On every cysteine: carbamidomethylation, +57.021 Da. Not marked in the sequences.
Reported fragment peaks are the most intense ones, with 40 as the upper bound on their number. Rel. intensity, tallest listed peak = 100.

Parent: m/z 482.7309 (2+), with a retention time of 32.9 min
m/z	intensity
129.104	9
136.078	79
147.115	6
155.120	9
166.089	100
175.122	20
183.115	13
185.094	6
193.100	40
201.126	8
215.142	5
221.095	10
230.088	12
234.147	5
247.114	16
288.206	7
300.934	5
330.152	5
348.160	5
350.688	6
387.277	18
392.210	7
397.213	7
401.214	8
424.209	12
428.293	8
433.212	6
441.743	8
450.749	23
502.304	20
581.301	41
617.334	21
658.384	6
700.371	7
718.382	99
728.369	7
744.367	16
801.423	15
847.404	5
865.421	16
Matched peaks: [(147.12, "y1"), (234.15, "y2"), (397.21, "y3"), (581.30, "y5"), (744.37, "y6"), (221.10, "b2"), (129.10, "y1-H2O"), (193.10, "a2"), (330.15, "int(YPS-H2O)"), (348.16, "int(YPS)"), (136.08, "immonium Y")]
Putative peptide: GYYPSYSK
Probability: 0.99
PTMs: none | Error: +13.9 ppm | Bond coverage: 5 of 7 | Neutral mass: 963.447 Da | Residues whose order the peaks leave open: G1-Y2, P4-S5
Further peaks fit a co-eluting peptide: VM(+15.99)TDDVIR, 2+, precursor 482.75. Ions: y1 175.12, b2 247.11, y2 288.21, y3 387.28, y4 502.30, y5 617.33, y6 718.38, y7 865.42

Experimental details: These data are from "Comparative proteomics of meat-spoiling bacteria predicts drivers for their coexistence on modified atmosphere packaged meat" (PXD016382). Experimental condition: material: bacterial cells; medium: meat simulation medium; time: exponential growth phase. Proteolytic enzyme: trypsin. Measured on Q Exactive HF-X (HCD).